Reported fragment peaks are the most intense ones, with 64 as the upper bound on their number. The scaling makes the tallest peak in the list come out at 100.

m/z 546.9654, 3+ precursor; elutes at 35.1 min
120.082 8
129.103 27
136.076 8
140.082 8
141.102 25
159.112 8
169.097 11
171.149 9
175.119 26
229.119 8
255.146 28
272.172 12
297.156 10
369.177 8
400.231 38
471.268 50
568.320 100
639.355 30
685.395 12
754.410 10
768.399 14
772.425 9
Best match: KDVSLAASVEAPAGAPR
Certainty: almost certain, 99%
Runners-up: none close
Modifications: none; Matched intensity: 85%; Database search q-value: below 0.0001; Measured neutral mass: 1637.874 Da; Residues whose order the peaks leave open: K1-A7, G14-A15
Annotation: 141.102: int AP-28; 169.097: int AP; 175.119: y1; 229.119: int VE; 255.146: y2-17; 272.172: y2; 297.156: int APAG; 369.177: int EAPA; 400.231: y4; 471.268: y5; 568.320: y6; 639.355: y7; 685.395: b7; 754.410: b8-18; 768.399: y8; 772.425: b8

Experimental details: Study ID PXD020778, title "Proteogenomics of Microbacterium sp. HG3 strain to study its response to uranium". Biological source: Microbacterium sp. The sample: strain: HG3. The proteins were cleaved with trypsin. Source instrument: Q Exactive HF.